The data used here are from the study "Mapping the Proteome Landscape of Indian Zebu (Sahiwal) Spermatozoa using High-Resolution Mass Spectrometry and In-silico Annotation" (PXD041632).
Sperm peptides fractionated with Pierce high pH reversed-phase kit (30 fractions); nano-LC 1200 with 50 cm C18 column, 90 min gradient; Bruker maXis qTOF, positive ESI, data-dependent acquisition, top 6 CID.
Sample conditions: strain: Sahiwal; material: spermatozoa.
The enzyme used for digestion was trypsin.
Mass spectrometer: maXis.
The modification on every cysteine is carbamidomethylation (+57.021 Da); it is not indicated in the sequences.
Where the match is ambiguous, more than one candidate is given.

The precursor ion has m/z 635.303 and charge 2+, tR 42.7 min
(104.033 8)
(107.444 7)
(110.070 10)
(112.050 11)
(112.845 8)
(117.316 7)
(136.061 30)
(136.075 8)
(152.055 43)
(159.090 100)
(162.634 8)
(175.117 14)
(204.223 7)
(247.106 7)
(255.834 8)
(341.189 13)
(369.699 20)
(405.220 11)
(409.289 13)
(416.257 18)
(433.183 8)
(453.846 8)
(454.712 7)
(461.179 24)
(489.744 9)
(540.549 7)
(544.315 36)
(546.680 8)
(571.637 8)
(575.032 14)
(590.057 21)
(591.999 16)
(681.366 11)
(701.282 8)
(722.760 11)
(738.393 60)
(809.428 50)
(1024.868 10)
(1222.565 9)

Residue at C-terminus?
Arginine, symbol R.

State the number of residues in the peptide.
Number of residues: 10.

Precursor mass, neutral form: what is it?
1268.591 Da, i.e. (m/z − 1.00728) × 2.

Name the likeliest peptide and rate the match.
[-17.0265]-QYWAGHQQLR (very strong)

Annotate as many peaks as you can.
y1 (175.117), y3 (416.257), y4 (544.315), y5 (681.366), y5^2+ (341.189), y6 (738.393), y6^2+ (369.699), y7 (809.428), y7^2+ (405.220), b3 (461.179), y8-17^2+ (489.744), a2 (247.106), a3 (433.183), immonium H (110.070), immonium Y (136.075), immonium W (159.090)

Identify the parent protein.
Protein SPATA31F3 (SPATA31F3, Q32LN6), residues 202 to 211 (other genes whose proteins hold it: 1).

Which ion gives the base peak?
m/z 159.090 is labelled immonium W, which refers to the immonium ion of tryptophan.

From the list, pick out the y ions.
y1, y3, y4, y5, y6 and y7.

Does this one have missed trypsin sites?
No, none.